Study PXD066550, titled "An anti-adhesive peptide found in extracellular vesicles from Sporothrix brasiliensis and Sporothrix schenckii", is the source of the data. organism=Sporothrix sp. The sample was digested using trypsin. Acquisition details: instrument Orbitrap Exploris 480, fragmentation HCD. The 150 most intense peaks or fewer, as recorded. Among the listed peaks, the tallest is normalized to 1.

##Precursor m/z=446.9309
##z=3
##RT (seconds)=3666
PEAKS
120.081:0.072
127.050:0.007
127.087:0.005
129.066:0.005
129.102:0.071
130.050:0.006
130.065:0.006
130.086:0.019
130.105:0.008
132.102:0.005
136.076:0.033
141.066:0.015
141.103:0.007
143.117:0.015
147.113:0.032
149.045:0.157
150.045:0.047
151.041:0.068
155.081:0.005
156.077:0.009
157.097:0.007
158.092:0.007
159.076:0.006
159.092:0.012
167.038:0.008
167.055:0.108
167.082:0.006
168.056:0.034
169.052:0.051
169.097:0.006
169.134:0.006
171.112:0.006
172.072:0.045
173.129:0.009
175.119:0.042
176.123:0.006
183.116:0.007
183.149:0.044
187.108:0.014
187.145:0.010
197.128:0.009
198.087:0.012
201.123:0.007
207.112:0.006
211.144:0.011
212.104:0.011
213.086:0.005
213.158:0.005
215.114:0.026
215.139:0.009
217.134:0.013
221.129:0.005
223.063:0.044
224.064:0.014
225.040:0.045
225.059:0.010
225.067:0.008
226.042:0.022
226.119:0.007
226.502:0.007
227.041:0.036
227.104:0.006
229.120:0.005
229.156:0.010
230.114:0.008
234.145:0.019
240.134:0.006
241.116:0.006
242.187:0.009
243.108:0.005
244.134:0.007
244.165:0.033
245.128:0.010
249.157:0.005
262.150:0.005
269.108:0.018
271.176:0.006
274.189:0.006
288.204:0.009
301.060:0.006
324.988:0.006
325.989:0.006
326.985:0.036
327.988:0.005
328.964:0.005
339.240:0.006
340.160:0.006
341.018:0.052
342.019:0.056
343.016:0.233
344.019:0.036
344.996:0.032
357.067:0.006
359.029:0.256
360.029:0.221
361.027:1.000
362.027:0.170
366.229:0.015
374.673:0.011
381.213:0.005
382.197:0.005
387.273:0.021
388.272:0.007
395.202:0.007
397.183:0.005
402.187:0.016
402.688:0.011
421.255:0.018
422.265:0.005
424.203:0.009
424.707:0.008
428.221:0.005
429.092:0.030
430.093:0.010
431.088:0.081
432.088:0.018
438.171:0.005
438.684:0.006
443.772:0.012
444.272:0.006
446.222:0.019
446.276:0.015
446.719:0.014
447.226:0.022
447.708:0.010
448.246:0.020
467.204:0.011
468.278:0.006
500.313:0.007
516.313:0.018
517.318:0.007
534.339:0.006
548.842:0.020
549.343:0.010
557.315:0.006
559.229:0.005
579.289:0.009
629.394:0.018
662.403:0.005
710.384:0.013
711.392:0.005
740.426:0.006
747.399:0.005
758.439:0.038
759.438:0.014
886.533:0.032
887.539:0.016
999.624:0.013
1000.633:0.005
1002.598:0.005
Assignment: GGGAPLKEIEVLR 0.90
Modified residues: none | Formula: C59H103N17O18 | Theoretical neutral mass: 1337.7667 Da | Precursor error: +3.1 ppm | Explained intensity: 10% | Bonds covered: 10 of 12 | Measured neutral mass: 1337.771 Da
Assignments: 158.092: y(1)-NH3 | 172.072: b(3) | 175.119: y(1) | 176.123: y(1) M+1 | 215.114: a(4) | 243.108: b(4) | 271.176: y(2)-NH3 | 288.204: y(2) | 340.160: b(5) | 387.273: y(3) | 388.272: y(3) M+1 | 443.772: y(7)++ | 444.272: y(7)++ M+1 | 500.313: y(8)++ | 516.313: y(4) | 517.318: y(4) M+1 | 548.842: y(9)++ | 549.343: y(9)++ M+1 | 629.394: y(5) | 710.384: b(8) | 711.392: b(8) M+1 | 740.426: y(6)-H2O | 758.439: y(6) | 759.438: y(6) M+1 | 886.533: y(7) | 887.539: y(7) M+1 | 999.624: y(8) | 1000.633: y(8) M+1